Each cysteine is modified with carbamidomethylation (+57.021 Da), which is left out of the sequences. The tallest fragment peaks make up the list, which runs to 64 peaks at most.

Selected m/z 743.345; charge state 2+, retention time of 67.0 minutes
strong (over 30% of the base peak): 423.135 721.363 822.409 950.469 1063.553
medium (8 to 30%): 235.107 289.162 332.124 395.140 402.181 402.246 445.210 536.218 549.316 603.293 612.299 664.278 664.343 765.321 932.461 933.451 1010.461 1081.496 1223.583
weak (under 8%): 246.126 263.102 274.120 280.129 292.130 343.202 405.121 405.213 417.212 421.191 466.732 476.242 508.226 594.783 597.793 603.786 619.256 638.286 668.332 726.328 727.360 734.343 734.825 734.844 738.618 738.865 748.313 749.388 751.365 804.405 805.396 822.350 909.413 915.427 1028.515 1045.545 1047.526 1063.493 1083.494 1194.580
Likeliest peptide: DFCIQTGDFLNR [99%]
Calculated mass: 1484.6718 Da | Bonds covered: 9 of 11 | Precursor neutral mass: 1484.675 Da
Assigned peaks: a2 (235.11) | int. CI-CO (246.13) | b2 (263.10) | int. CI (274.12) | y2 (289.16) | a3 (395.14) | int. CIQ (402.18) | y3 (402.25) | b3-H2O (405.12) | int. FCI (421.19) | b3 (423.14) | y8-H2O++ (466.73) | a4 (508.23) | b4 (536.22) | y4 (549.32) | y10-H2O++ (603.29) | y10-NH3++ (603.79) | y10++ (612.30) | b5 (664.28) | y5 (664.34) | y6 (721.36) | p-H2O++ (734.34) | p-NH3++ (734.83) | p-H2O++ 13C (734.84) | b6 (765.32) | y7-H2O (804.41) | b7 (822.35) | y7 (822.41) | y8-H2O (932.46) | y8-NH3 (933.45) | y8 (950.47) | y9-H2O (1045.55) | y9 (1063.55) | y10 (1223.58)

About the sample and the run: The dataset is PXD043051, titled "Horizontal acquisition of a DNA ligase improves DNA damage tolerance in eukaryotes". In terms of species, the sample is from Adineta vaga. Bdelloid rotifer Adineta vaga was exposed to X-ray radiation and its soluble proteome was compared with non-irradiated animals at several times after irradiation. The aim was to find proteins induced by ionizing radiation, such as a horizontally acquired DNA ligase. Sample conditions: material: whole animal soluble protein extract. Cleaved with trypsin. Mass spectrometer: timsTOF Pro.